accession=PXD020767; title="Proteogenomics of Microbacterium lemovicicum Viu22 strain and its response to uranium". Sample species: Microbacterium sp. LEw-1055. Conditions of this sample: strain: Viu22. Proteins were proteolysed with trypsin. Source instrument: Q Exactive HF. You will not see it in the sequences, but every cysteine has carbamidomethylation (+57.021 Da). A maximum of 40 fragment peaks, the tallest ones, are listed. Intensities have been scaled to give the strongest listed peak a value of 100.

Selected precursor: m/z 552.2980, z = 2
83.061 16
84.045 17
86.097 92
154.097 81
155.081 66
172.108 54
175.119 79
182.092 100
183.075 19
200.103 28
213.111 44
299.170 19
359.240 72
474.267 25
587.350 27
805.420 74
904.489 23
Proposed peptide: QAVSMIDAIR
Conf.: 0.99
Competing matches: none
Mods: none
Theoretical neutral mass: 1102.5805 Da
Precursor mass error: +0.9 ppm
Explained intensity: 75%
Neutral mass: 1102.581 Da
Order taken from the database: Q1-A2, S4-M5, A8-I9
Peak identities: 84.045 -> Imm-Q-NH3 | 86.097 -> Imm-L/I | 172.108 -> a2 | 175.119 -> y1 | 182.092 -> b2-H2O | 183.075 -> b2-NH3 | 200.103 -> b2 | 299.170 -> b3 | 359.240 -> y3 | 474.267 -> y4 | 587.350 -> y5 | 805.420 -> y7 | 904.489 -> y8